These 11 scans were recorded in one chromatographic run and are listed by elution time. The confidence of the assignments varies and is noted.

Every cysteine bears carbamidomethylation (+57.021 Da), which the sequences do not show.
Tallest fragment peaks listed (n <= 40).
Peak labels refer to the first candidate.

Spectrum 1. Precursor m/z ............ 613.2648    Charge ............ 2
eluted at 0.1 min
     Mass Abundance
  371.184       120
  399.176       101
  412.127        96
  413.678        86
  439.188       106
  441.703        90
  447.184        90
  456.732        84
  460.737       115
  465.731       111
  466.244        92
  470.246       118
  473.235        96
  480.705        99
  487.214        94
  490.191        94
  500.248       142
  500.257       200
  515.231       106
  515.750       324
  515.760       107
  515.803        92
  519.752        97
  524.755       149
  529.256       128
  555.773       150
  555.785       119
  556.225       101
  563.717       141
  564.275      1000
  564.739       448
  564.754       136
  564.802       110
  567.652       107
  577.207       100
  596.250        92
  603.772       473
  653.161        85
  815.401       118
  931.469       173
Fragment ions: 815.40 (y7-H3PO4) | 456.73 (y8-H3PO4++) | 500.25 (y9-H3PO4++) | 564.28 (prec-H3PO4++)
Suggested sequence: AGSPGT[Phospho]DQERK
Probability correct: 50%
Runners-up: AGS[Phospho]PGTDQERK 35%

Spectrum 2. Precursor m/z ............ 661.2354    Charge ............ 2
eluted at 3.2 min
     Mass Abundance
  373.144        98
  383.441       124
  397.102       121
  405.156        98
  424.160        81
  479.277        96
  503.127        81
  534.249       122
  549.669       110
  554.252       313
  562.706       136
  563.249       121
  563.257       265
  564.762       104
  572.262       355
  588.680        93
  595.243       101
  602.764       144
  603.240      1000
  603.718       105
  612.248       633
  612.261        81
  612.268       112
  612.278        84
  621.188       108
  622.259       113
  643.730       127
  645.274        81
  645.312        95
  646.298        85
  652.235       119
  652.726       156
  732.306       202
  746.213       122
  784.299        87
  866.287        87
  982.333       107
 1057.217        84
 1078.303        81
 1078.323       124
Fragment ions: 645.27 (y5) | 732.31 (y6) | 503.13 (b4) | 1078.30 (b9) | 405.16 (b4-H3PO4) | 746.21 (b7-H3PO4) | 612.25 (prec-H3PO4++) | 652.24 (prec-H2O++) | 652.73 (prec-NH3++)
Suggested sequence: [Gln->pyro-Glu]-QSHS[Phospho]SSS[Phospho]PHPK
Probability correct: 60%
Runners-up: [Gln->pyro-Glu]-QS[Phospho]HSSSS[Phospho]PHPK 35%

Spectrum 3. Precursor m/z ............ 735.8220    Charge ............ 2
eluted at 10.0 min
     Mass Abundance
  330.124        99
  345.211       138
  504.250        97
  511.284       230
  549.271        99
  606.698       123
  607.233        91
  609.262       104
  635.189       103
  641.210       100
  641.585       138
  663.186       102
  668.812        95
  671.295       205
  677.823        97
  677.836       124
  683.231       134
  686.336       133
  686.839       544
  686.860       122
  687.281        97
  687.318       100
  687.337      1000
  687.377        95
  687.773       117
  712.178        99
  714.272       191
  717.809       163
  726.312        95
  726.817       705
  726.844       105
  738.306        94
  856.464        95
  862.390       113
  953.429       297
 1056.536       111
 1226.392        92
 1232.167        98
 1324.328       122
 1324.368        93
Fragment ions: 345.21 (y3) | 609.26 (y5) | 738.31 (y6) | 953.43 (y8) | 671.30 (y12++) | 511.28 (y5-H3PO4) | 686.84 (prec-H3PO4++) | 726.82 (prec-H2O++)
Suggested sequence: ESTEASKEPS[Phospho]PTK
Probability correct: 90%

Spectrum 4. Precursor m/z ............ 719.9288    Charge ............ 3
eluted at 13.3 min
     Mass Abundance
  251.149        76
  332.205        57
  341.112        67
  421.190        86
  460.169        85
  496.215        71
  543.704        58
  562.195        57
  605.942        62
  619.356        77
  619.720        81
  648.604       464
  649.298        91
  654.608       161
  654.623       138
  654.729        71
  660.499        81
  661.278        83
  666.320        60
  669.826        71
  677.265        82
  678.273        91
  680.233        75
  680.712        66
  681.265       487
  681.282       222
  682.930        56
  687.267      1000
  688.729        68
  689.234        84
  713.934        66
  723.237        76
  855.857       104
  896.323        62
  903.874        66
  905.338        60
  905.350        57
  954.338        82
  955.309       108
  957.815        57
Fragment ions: 677.27 (y5) | 562.20 (y9++) | 619.72 (y10++) | 251.15 (b2) | 666.32 (b6) | 957.82 (b16++) | 905.34 (y16-H3PO4++) | 332.21 (b3-H2O) | 649.30 (b6-NH3) | 687.27 (prec-H3PO4+++) | 713.93 (prec-H2O+++)
Suggested sequence: HIVSNDSS[Phospho]DSDDES[Phospho]HEPK
Probability correct: 30%
Runners-up: HIVSNDS[Phospho]SDSDDES[Phospho]HEPK 25%; HIVSNDSS[Phospho]DS[Phospho]DDESHEPK 10%; HIVSNDS[Phospho]SDS[Phospho]DDESHEPK 10%

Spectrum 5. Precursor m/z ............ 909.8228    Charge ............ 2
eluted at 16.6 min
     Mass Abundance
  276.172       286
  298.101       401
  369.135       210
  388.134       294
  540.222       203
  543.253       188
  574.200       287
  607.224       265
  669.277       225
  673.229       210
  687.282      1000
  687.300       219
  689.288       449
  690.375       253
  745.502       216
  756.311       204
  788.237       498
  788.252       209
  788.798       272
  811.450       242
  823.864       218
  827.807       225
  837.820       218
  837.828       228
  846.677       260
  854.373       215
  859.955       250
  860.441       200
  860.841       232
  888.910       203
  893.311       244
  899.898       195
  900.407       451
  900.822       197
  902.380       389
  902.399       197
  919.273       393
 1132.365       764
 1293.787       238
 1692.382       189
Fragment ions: 788.24 (y6) | 1132.37 (y9) | 388.13 (b3) | 574.20 (b5) | 687.28 (b6) | 902.38 (b8) | 669.28 (b6-H2O) | 756.31 (b7-H2O) | 860.84 (prec-H3PO4++) | 900.82 (prec-H2O++)
Suggested sequence: EEEEGISQES[Phospho]SEEEQ
Probability correct: 65%
Runners-up: EEEEGISQESS[Phospho]EEEQ 25%

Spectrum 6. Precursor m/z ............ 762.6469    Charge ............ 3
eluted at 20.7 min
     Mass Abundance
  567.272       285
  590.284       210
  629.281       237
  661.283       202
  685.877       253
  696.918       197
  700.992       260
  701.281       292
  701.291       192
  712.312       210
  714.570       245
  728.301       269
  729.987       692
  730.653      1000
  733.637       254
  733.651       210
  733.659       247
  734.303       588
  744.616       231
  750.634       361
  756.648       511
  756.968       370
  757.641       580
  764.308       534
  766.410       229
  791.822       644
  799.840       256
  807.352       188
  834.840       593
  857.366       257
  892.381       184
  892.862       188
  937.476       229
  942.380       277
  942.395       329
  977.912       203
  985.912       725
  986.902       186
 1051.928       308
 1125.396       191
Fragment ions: 590.28 (y5) | 834.84 (y15++) | 942.38 (y17++) | 985.91 (y18++) | 701.28 (y19+++) | 733.64 (y20+++) | 799.84 (b16-H3PO4++) | 729.99 (prec-H3PO4+++) | 756.65 (prec-H2O+++) | 756.97 (prec-NH3+++)
Suggested sequence: SPMSTNSSVHTGS[Phospho]DVEQDAEK
Probability correct: 40%
Runners-up: SPMSTNSSVHT[Phospho]GSDVEQDAEK 10%; SPMSTNSS[Phospho]VHTGSDVEQDAEK 5%

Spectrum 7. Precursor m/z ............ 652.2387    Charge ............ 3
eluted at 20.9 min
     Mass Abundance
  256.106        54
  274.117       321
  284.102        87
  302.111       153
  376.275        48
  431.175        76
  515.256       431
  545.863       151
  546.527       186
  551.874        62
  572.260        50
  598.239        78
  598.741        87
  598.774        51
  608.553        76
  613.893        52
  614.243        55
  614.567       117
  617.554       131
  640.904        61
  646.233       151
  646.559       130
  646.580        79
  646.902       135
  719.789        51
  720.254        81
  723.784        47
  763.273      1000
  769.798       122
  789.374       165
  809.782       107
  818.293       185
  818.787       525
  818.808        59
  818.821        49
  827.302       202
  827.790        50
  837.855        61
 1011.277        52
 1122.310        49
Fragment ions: 515.26 (y4) | 789.37 (y6) | 598.24 (y8++) | 763.27 (y10++) | 827.30 (y11++) | 613.89 (y12+++) | 302.11 (b2) | 818.29 (y11-H2O++) | 818.79 (y11-NH3++) | 284.10 (b2-H2O) | 274.12 (a2) | 646.23 (prec-H2O+++) | 646.56 (prec-NH3+++) | 598.74 (y8++ iso1)
Suggested sequence: DWQSY[Phospho]YY[Phospho]HHPQDR
Probability correct: 55%
Runners-up: DWQSY[Phospho]Y[Phospho]YHHPQDR 30%

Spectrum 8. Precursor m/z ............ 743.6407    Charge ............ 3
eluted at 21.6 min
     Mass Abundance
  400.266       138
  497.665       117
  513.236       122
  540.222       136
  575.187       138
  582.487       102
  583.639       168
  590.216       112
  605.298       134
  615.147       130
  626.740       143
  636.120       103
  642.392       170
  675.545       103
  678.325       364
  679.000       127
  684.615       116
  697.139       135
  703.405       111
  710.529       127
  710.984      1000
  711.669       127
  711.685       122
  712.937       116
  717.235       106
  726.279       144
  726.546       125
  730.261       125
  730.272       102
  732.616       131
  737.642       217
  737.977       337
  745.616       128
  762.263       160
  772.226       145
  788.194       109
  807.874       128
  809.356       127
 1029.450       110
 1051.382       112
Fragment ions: 400.27 (y3) | 642.39 (y5) | 726.28 (b6) | 710.98 (prec-H3PO4+++) | 737.64 (prec-H2O+++) | 737.98 (prec-NH3+++)
Suggested sequence: TAS[Phospho]ETRSEGSEY[Phospho]EEIPKR
Probability correct: 10%
Runners-up: TASETRS[Phospho]EGSEY[Phospho]EEIPKR 5%; T[Phospho]ASETRSEGSEY[Phospho]EEIPKR 5%; TASETRSEGS[Phospho]EY[Phospho]EEIPKR 5%

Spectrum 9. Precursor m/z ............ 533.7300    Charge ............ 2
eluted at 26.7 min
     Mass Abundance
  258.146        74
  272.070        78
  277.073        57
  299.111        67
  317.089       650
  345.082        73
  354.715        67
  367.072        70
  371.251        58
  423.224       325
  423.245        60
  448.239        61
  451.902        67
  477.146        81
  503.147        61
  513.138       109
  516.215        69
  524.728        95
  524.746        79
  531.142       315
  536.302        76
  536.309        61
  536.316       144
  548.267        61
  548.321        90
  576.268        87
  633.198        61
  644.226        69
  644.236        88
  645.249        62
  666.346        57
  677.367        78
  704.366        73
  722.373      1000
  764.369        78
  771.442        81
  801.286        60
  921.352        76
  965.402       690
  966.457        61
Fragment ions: 423.22 (y3) | 536.31 (y4) | 722.37 (y6) | 965.40 (y7) | 345.08 (b2) | 531.14 (b4) | 644.24 (b5) | 258.15 (y2-H2O) | 704.37 (y6-H2O) | 513.14 (b4-H2O) | 317.09 (a2) | 524.73 (prec-H2O++)
Suggested sequence: TY[Phospho]GEIFEK
Probability correct: 99%

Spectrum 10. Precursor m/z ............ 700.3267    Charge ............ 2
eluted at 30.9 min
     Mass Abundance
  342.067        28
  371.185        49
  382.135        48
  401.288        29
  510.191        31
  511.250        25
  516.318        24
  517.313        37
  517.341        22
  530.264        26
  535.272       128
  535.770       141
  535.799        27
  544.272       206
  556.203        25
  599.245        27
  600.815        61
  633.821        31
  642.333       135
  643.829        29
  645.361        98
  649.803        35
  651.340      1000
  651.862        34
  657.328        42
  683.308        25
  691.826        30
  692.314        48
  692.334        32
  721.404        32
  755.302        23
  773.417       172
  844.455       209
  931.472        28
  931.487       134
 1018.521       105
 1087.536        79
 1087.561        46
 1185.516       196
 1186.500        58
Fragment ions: 401.29 (y3) | 516.32 (y4) | 645.36 (y5) | 773.42 (y6) | 844.46 (y7) | 931.49 (y8) | 1018.52 (y9) | 1185.52 (y10) | 649.80 (y11++) | 382.14 (b3) | 556.20 (b5) | 755.30 (b7) | 1087.54 (y10-H3PO4) | 544.27 (y10-H3PO4++) | 600.82 (y11-H3PO4++) | 657.33 (b7-H3PO4) | 651.34 (prec-H3PO4++)
Suggested sequence: TLS[Phospho]SSAQEDIIR
Probability correct: 98%

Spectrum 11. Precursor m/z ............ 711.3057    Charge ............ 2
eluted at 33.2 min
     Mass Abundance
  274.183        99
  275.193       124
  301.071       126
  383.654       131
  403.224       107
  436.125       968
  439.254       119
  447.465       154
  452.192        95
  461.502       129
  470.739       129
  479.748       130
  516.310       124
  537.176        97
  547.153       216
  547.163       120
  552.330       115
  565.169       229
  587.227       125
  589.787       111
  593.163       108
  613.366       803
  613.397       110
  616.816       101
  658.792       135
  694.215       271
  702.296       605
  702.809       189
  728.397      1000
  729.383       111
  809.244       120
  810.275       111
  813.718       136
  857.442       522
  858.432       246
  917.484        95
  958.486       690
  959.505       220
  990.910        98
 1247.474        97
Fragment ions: 274.18 (y2) | 403.22 (y3) | 516.31 (y4) | 613.37 (y5) | 728.40 (y6) | 857.44 (y7) | 958.49 (y8) | 479.75 (y8++) | 589.79 (y10++) | 565.17 (b4) | 694.22 (b5) | 809.24 (b6) | 1247.47 (b10) | 470.74 (y8-H2O++) | 547.16 (b4-H2O) | 436.13 (a3) | 537.18 (a4) | 702.30 (prec-H2O++) | 439.25 (internal-PLEV)
Suggested sequence: Y[Phospho]GYTEDPLEVR
Probability correct: 98%

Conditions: Organism: Homo sapiens. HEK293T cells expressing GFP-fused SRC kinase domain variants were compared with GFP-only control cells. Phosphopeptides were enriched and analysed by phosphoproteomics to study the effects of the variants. Experimental condition: strain: HEK293T; material: cell lysate; extract: TiO2 phosphopeptide enrichment. The proteins were cleaved with trypsin.